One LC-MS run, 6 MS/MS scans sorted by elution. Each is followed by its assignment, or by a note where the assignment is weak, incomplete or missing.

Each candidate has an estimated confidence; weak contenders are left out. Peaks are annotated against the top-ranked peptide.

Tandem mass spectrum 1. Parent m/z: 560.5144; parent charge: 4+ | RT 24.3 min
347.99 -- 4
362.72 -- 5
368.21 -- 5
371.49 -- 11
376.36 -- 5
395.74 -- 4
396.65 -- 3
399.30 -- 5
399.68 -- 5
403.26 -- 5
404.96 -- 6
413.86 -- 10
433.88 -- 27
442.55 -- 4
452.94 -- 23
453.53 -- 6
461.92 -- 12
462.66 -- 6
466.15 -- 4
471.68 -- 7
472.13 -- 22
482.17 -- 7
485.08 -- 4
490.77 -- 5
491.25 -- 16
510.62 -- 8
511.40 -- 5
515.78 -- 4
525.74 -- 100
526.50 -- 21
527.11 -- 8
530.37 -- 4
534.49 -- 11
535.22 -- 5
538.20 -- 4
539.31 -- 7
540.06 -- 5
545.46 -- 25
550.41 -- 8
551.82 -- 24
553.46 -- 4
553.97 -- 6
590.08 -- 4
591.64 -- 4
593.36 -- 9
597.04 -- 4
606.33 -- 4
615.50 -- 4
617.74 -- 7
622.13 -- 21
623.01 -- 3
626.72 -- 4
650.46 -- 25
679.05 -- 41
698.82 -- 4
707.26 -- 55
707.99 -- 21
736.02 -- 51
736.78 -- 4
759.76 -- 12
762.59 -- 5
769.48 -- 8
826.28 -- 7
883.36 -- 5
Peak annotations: nothing assigned
Assignment: unidentified

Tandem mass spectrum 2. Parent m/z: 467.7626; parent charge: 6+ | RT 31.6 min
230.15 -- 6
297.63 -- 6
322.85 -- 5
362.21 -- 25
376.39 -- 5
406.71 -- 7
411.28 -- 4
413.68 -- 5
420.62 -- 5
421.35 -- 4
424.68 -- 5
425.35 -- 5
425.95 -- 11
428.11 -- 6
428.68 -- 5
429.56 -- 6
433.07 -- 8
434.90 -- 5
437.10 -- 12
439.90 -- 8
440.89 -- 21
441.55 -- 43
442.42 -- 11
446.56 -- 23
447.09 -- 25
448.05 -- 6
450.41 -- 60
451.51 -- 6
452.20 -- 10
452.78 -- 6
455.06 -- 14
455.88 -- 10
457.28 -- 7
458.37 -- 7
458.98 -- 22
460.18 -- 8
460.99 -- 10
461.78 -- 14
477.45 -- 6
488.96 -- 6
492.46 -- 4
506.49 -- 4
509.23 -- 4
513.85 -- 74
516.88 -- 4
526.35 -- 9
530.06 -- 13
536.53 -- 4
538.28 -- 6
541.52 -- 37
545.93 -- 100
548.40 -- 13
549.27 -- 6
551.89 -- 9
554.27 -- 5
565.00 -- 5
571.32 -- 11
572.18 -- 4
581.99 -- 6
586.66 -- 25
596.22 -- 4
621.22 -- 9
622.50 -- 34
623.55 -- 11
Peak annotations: nothing assigned
Assignment: no peptide assigned

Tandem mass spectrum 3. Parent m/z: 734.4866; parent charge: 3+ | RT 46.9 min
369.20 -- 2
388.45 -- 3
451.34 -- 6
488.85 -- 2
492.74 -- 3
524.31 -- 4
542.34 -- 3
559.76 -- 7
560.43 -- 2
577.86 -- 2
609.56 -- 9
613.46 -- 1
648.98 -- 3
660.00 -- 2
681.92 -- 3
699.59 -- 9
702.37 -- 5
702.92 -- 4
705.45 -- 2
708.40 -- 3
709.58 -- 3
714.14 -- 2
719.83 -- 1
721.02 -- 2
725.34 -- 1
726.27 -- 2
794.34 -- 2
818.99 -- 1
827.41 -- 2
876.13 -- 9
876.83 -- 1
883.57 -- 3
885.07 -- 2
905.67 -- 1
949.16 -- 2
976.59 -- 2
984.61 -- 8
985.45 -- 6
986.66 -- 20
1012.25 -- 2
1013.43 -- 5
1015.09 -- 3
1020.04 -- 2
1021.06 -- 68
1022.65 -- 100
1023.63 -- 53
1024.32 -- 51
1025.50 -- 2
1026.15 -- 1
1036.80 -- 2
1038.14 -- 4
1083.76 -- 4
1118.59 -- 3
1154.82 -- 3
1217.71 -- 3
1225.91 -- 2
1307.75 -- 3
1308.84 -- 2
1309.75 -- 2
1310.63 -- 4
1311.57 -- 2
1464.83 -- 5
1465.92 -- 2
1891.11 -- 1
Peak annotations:
451.34,y1
883.57,y2
984.61,y3
492.74,y3(2+)
1083.76,y4
542.34,y4(2+)
1154.82,y5
577.86,y5(2+)
1225.91,y6
648.98,y7(2+)
1464.83,y9
369.20,b1(2+)
976.59,b4
524.31,b5(2+)
1118.59,b6
559.76,b6(2+)
1217.71,b7
609.56,b7(2+)
876.13,b9(2+)
985.45,y3 M+1
1465.92,y9 M+1
Assignment: [TMTpro]-K[TMTpro]PAAAAVTK[TMTpro]K[TMTpro] (prob. 90%)

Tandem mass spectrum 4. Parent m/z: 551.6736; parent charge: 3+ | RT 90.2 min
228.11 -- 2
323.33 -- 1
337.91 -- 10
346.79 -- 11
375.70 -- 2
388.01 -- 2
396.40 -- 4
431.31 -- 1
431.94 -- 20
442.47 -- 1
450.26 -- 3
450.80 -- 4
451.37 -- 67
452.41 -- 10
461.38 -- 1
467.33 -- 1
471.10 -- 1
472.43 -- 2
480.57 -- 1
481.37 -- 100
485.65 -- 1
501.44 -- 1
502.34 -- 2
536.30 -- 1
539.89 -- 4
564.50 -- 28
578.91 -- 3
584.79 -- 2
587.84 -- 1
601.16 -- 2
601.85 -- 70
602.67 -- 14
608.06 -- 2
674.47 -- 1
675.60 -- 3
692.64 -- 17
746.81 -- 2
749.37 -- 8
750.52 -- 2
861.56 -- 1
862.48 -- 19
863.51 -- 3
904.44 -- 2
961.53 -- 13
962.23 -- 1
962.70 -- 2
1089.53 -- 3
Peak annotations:
451.37,y1
564.50,y2
692.64,y3
346.79,y3(2+)
396.40,y4(2+)
904.44,y5
749.37,b4
862.48,b5
431.94,b5(2+)
961.53,b6
481.37,b6(2+)
1089.53,b7
601.85,b8(2+)
472.43,b6-H2O(2+)
452.41,y1 M+1
750.52,b4 M+1
863.51,b5 M+1
Assignment: [TMTpro]-SEIDLVQIK[TMTpro] (prob. 90%)

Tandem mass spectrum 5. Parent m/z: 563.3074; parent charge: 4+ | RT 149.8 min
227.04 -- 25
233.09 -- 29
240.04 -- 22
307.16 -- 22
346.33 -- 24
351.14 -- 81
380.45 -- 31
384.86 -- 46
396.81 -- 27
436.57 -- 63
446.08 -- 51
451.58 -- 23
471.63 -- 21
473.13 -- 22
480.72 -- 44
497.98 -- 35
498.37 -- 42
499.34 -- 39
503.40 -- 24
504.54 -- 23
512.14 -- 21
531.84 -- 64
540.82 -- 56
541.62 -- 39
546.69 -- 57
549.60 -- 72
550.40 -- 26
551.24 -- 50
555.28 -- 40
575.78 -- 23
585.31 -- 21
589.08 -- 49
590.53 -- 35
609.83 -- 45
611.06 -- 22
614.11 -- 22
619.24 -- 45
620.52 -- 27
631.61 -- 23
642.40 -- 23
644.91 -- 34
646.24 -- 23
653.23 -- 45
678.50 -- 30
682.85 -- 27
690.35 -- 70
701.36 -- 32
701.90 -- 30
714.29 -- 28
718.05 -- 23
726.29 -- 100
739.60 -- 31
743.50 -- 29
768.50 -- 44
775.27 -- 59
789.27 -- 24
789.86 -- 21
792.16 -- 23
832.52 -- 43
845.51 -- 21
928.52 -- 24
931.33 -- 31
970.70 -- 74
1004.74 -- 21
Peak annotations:
589.08,y5
590.53,y9(2+)
690.35,y11(2+)
726.29,y12(2+)
775.27,y13(2+)
701.36,b4
609.83,b9(2+)
Assignment: [TMTpro]-VALLVAAEFWEQGDLER (prob. 90%)

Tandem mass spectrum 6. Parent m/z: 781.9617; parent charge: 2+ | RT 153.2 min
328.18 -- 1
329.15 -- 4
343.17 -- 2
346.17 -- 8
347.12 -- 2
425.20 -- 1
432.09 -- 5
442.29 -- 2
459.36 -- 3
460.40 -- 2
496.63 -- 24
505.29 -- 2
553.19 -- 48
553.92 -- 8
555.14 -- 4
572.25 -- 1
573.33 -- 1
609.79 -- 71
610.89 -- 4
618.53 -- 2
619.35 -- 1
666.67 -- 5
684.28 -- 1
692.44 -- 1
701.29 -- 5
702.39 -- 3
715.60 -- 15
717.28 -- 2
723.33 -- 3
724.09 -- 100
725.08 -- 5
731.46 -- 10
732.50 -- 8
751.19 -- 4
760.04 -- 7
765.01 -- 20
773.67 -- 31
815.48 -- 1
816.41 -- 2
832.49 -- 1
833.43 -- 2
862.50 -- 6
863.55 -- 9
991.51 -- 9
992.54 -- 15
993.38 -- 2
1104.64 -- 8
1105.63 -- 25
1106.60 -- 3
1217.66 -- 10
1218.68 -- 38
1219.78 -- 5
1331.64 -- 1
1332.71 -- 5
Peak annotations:
618.53,b3
1218.68,b10
731.46,b4 or y8
1219.78,b10 M+1
Assignment: [TMTpro]-TVLITGANSGLGR (prob. 30%); alternatively none of these (prob. 70%)

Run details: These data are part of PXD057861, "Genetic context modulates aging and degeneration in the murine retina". The biological source of the sample is Mus musculus. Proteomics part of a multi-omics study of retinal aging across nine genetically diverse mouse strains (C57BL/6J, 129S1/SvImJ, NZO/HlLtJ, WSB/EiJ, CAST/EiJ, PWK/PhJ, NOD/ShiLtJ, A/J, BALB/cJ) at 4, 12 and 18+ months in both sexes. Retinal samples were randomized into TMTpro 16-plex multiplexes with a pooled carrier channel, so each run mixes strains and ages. The sample: material: retina; mixed conditions: nine mouse strains at 4, 12 and 18 months, both sexes, plus pooled carrier channel. Proteolytic enzyme: trypsin. Instrument used: Orbitrap Eclipse. Fragmentation used: CID. Fragment m/z values are accurate only to about 0.5.